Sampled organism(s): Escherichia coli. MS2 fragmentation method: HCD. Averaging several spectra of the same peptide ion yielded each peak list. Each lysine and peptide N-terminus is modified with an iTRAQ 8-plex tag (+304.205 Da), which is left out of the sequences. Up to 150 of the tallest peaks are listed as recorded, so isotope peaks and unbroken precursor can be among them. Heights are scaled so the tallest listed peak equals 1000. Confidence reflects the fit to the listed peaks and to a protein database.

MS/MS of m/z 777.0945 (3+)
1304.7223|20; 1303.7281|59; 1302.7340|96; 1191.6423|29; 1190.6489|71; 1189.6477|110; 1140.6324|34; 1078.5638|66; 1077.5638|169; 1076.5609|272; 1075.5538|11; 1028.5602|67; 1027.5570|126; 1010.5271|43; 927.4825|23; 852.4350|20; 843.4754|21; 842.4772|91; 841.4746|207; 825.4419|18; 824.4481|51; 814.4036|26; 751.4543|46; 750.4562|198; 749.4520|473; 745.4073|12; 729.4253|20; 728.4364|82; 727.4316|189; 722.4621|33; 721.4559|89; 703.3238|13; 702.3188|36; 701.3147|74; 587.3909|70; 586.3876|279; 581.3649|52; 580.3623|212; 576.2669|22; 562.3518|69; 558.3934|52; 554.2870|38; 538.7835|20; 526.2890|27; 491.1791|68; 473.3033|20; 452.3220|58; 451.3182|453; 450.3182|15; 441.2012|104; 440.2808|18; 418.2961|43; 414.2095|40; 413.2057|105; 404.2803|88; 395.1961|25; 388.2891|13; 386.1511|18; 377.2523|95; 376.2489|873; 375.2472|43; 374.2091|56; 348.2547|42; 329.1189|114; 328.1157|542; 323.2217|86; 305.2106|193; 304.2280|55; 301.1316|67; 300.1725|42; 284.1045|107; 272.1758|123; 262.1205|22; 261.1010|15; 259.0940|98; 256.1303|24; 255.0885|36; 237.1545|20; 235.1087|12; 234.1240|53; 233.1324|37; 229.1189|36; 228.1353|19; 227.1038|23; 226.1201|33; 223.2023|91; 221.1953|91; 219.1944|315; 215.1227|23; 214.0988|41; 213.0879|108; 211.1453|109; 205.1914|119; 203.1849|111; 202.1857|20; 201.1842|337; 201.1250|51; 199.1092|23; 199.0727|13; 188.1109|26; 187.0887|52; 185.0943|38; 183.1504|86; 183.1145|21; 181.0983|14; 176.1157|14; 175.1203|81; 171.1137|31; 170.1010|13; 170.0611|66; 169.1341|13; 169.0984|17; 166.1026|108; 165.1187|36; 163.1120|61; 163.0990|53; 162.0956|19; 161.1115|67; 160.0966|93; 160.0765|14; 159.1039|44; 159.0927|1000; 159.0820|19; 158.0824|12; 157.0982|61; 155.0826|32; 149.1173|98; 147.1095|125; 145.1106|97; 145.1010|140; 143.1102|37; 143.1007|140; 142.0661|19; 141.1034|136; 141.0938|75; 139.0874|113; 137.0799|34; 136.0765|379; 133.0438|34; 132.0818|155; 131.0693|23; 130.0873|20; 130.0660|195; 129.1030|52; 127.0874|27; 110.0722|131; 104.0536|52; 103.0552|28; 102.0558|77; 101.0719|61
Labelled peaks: y1 +K = 451.32 | y2 +E = 580.36 | y3 +F = 727.43 | y4 +N = 841.47 | y5 +W = 1027.56 | y6 +L = 1140.63 | b1 +A = 376.25 | b2 +P = 473.30 | b3 +L = 586.39 | b4 +Y = 749.45 | b7 +PDD = 1076.56 | b8 +I = 1189.65 | b9 +L = 1302.73 | y2-H2O = 562.35 | y4-NH3 = 824.45 | y5-NH3 = 1010.53 | a1 = 348.25 | a3 = 558.39 | a4 = 721.46 | int(PL-CO) = 183.15 | int(PD-CO) = 185.09 | int(DI-CO) = 201.13 | int(PL) = 211.15 | int(PD) = 213.09 | int(DI) = 229.12 | int(NF-CO) = 234.12 | int(NF) = 262.12 | int(LW-CO) = 272.18 | int(LW) = 300.17 | int(WN) = 301.13 | int(PDD) = 328.12 | int(PLY) = 374.21 | int(LWN) = 414.21 | int(PDDI) = 441.20 | int(YPDD) = 491.18 | int(PDDIL) = 554.29 | int(PLYPDD) = 701.31 | imm. E = 102.06 | imm. Y = 136.08 | imm. W = 159.09 | intact tag = 305.21 | imm. Y isotope = 137.08 | imm. W isotope = 160.10 | int(PDD) isotope = 329.12 | b1 isotope = 377.25 | y1 isotope = 452.32 | y2 isotope = 581.36 | b3 isotope = 587.39 | int(PLYPDD) isotope = 702.32 | int(PLYPDD) 2nd isotope = 703.32 | a4 isotope = 722.46 | y3 isotope = 728.44 | b4 isotope = 750.46 | b4 2nd isotope = 751.45 | y4-NH3 isotope = 825.44 | y4 isotope = 842.48 | y4 2nd isotope = 843.48 | y5 isotope = 1028.56 | b7 isotope = 1077.56 | b7 2nd isotope = 1078.56 | b8 isotope = 1190.65 | b8 2nd isotope = 1191.64 | b9 isotope = 1303.73 | b9 2nd isotope = 1304.72
Proposed peptide: APLYPDDILWNFEK
Confidence: 99%
Other contenders: none found
Modifications: only the fixed ones | Monoisotopic mass: 2328.2615 Da | Cleavages seen: 11 of 13 | Species: Escherichia coli | Order taken from the database: P5-D7